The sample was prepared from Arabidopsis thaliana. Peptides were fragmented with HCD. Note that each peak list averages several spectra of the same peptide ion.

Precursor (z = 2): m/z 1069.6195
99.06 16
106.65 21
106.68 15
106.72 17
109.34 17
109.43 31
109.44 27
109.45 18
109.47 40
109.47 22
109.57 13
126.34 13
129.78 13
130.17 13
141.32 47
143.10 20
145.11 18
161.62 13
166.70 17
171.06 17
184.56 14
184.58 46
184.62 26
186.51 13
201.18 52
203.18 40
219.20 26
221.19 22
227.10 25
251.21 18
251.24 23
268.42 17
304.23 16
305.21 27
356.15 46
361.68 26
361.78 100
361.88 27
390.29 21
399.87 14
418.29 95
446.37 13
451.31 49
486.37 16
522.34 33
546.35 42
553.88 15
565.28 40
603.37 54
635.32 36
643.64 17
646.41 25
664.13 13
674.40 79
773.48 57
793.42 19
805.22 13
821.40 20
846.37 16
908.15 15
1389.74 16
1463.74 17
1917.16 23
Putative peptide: [iTRAQ8plex]-IQGAVFDLPEEIAK[iTRAQ8plex]
Confidence: 99%
Calculated monoisotopic mass: 2137.2244 Da | Bonds covered: 7 of 13 | Protein: DEAD-box ATP-dependent RNA helicase 3, chloroplastic (RH3, Q8L7S8) | Location: 596-609 | Species: Arabidopsis thaliana
Peaks accounted for: 451.31 y1, 522.34 y2, 418.29 b1, 546.35 b2, 603.37 b3, 674.40 b4, 773.48 b5, 390.29 a1, 646.41 a4, 356.15 int(PEE), 305.21 whole tag